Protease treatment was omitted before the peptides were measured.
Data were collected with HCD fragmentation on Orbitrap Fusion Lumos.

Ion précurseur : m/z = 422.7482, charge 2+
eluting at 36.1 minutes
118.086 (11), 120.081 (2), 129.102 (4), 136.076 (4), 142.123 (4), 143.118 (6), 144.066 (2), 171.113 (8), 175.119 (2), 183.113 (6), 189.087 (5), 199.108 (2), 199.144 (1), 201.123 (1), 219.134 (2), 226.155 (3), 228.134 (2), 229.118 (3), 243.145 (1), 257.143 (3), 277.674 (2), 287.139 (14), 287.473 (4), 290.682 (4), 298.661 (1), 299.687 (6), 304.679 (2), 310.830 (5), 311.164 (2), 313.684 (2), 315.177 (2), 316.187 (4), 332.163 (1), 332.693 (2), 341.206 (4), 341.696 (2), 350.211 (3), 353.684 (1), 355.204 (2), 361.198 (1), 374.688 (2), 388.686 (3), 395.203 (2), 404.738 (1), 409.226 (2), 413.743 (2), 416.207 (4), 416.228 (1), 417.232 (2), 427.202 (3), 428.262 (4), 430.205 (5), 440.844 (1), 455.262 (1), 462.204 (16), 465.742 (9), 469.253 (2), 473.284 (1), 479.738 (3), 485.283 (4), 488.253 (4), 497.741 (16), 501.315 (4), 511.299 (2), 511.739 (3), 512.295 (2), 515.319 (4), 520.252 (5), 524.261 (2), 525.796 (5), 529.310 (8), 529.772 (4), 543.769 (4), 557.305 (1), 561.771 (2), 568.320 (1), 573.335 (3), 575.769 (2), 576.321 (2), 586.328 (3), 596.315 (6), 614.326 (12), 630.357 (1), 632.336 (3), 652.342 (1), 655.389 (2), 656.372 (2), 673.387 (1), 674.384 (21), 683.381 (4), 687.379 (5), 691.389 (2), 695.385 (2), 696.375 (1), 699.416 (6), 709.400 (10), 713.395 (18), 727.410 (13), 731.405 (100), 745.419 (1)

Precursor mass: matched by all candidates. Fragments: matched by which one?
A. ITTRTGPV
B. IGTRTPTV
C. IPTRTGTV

(B)

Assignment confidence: 99%
Fragment assignments: 118.086 (y1), 219.134 (y2), 316.187 (y3), 417.232 (y4), 573.335 (y5), 674.384 (y6), 731.405 (y7), 171.113 (b2), 428.262 (b4), 529.310 (b5), 313.684 (b6^2), 727.410 (b7), 201.123 (y2-18), 656.372 (y6-18), 713.395 (y7-18), 511.299 (b5-18), 304.679 (b6-18^2), 709.400 (b7-18), 355.204 (b7-18^2), 143.118 (a2), 501.315 (a5), 699.416 (a7), 413.743 (prec-18^2), 199.108 (int. TP), 315.177 (int. GTR), 416.228 (int. GTRT)